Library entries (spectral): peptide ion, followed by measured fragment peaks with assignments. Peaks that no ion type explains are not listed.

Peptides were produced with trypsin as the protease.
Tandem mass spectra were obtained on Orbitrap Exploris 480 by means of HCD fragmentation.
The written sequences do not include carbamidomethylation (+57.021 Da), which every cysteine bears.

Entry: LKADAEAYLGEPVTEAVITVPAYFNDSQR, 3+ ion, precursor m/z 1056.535
120.080/7 F immonium
136.075/14 Y immonium
169.096/7 int(PA)
169.132/6 int(PV-CO)
175.118/10 y1
197.127/8 int(PV)
201.123/4 int(VT)
215.138/4 int(IT)
296.196/4 b3-NH3
300.154/4 int(LGE)
302.134/7 int(TEA)
390.207/8 y3
410.237/10 b4-H2O
549.253/10 y9 2+
597.319/6 int(PVTEAV)
766.342/5 y6
829.915/6 b16 2+
830.415/8 b16 2+ iso1
862.416/6 b8
929.412/5 y7
975.508/6 b9
1000.448/5 y8
1080.466/5 y9-NH3
1097.494/100 y9
1161.571/16 b11
1196.556/13 y10
1297.609/19 y11
1357.700/6 b13
1410.684/12 y12
Certainty: near certain, 99%

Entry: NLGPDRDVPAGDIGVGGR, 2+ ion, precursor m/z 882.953
175.118/22 y1
197.128/7 int(VP)
200.138/17 a2
226.119/8 int(PAG)
228.133/24 b2
268.166/7 int(LGP)
272.136/8 y3-NH3
285.156/7 b3
289.160/6 y3
445.254/7 y5
558.332/100 y6
634.835/40 y13 2+
768.358/33 b7
825.927/6 y17 2+
850.402/7 b8-NH3
867.426/13 b8
874.437/83 prec-NH3 2+
898.467/38 y10
997.538/28 y11
1190.539/6 b12-NH3
1207.563/91 b12
1520.742/7 y16-NH3
Certainty: near certain, 99%

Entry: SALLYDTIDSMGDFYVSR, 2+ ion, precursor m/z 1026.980
120.080/88 F immonium
136.075/95 Y immonium
159.076/41 b2
175.119/40 y1
187.143/17 int(TI-CO)
197.128/26 int(TI-H2O)
199.179/19 int(LL-CO)
215.137/18 int(TI)
217.081/14 int(DT)
227.175/16 int(LL)
244.163/15 a3
254.148/16 b3-H2O
272.159/100 b3
385.245/15 b4
671.345/26 y5
843.394/25 y7
974.431/25 y8
1061.467/35 y9
1176.491/73 y10
1289.592/28 y11
1390.627/30 y12
1505.651/42 y13
1668.716/33 y14
Certainty: near certain, 99%

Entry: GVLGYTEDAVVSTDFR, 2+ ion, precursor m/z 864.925
120.080/37 F immonium
129.102/100 a2
136.075/58 Y immonium
143.117/9 int(LG-CO)
157.096/14 b2
169.097/11 int(VS-H2O)
171.112/12 int(LG)
175.119/50 y1
187.108/18 int(VS)
270.180/10 b3
286.138/9 int(DAV)
322.185/38 y2
327.200/11 b4
346.121/9 int(TED)
625.289/20 y5
724.353/27 y6
823.425/14 y7
855.908/11 prec-H2O 2+
894.460/25 y8
1009.495/29 y9
1138.539/28 y10
1239.578/50 y11
1402.634/17 y12
1459.672/24 y13
Certainty: near certain, 99%

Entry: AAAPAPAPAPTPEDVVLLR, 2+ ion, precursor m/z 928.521
115.086/11 a2
141.101/28 int(AP-CO)
143.080/8 b2
169.096/61 int(AP)
171.112/8 int(PT-CO)
175.118/14 y1
186.123/6 a3
199.106/10 int(PT)
214.117/13 b3
240.132/24 int(AAP)
266.148/14 int(PAP)
283.175/7 a4
311.169/24 b4
337.184/45 int(APAP)
354.211/8 a5
382.205/16 b5
479.258/7 b6
550.299/8 b7
569.822/21 y10 2+
599.420/9 y5
653.865/25 y12 2+
737.911/18 y14 2+
773.427/6 y15 2+
821.965/8 y16 2+
940.540/20 y8
1138.635/62 y10
1209.680/10 y11
1306.726/100 y12
1377.767/12 y13
1474.812/56 y14
1545.838/8 y15
Certainty: near certain, 99%